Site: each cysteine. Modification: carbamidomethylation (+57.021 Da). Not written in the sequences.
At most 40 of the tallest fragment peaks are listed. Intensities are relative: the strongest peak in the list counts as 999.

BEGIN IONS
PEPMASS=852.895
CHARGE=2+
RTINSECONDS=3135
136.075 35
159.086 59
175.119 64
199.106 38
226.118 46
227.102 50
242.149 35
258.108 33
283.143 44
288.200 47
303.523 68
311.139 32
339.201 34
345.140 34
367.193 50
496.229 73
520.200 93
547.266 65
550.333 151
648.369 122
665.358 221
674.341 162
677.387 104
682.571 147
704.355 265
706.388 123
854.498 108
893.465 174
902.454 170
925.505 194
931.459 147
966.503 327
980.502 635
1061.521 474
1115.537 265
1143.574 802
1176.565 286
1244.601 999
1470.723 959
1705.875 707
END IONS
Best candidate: M[Oxidation]SPETYSLDDIVYR
Probability: 99%
Mods: oxidation on M1; Elemental formula: C74H113N17O27S; Monoisotopic mass: 1703.7713 Da; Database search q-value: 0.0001; Neutral mass: 1703.775 Da; Residues the ladder does not order: M1-S2, P3-E4, L8-D9, I11-Y13
Ions assigned:
136.075  imm. Y
175.119  y1
199.106  internal PE-CO
227.102  internal PE
550.333  y4
665.358  y5
893.465  y7
980.502  y8
1143.574  y9
1244.601  y10
1470.723  y12

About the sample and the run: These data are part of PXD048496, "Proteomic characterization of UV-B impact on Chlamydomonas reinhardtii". Sample from Chlamydomonas reinhardtii. Sample details: material: cells, membrane-enriched pellet; treatment: control (UV-B blocked); time: 16 h; medium: High Salt Medium. Peptides were produced with trypsin as the protease. The instrument used was Q Exactive HF.